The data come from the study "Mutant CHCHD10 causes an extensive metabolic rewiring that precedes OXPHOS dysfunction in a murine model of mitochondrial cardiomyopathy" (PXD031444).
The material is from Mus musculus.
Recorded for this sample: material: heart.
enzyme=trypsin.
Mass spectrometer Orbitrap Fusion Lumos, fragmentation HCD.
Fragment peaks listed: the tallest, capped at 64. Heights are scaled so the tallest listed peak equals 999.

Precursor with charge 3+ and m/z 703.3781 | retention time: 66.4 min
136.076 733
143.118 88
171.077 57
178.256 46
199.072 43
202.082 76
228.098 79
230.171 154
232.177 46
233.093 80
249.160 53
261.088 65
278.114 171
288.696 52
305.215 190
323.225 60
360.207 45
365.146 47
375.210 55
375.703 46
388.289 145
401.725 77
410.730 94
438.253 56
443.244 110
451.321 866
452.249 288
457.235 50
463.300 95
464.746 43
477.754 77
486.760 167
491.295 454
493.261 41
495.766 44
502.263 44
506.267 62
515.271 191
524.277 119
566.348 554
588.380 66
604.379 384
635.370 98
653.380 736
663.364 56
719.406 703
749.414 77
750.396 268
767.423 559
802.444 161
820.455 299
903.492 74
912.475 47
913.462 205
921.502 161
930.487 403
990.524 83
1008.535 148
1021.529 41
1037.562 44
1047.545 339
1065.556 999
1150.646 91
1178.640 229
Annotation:
451.321 → y1
566.348 → y2
653.380 → y3
767.423 → y4
930.487 → y5
491.295 → b1
604.379 → b2
719.406 → b3
820.455 → b4
921.502 → b5
1008.535 → b6
1065.556 → b7
1178.640 → b8
635.370 → y3-H2O
749.414 → y4-H2O
750.396 → y4-NH3
375.210 → y4-H2O^2
375.703 → y4-NH3^2
912.475 → y5-H2O
913.462 → y5-NH3
457.235 → y5-NH3^2
802.444 → b4-H2O
903.492 → b5-H2O
990.524 → b6-H2O
1047.545 → b7-H2O
463.300 → a1
1037.562 → a7
1150.646 → a8
202.082 → int. NS
278.114 → int. YN
365.146 → int. YNS
136.076 → Y immonium
305.215 → intact tag
Possible peptides:
1. [TMTpro]-WIDTTSGIYNSDK[TMTpro] - 0.99
Modified residues: a TMTpro tag on the N-terminus and a TMTpro tag on K13
Elemental formula: C82[13C]14H148N18[15N]4O30
Monoisotopic mass: 2107.1083 Da
Explained intensity: 78%
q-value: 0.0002
Order not fixed by the main ion series: none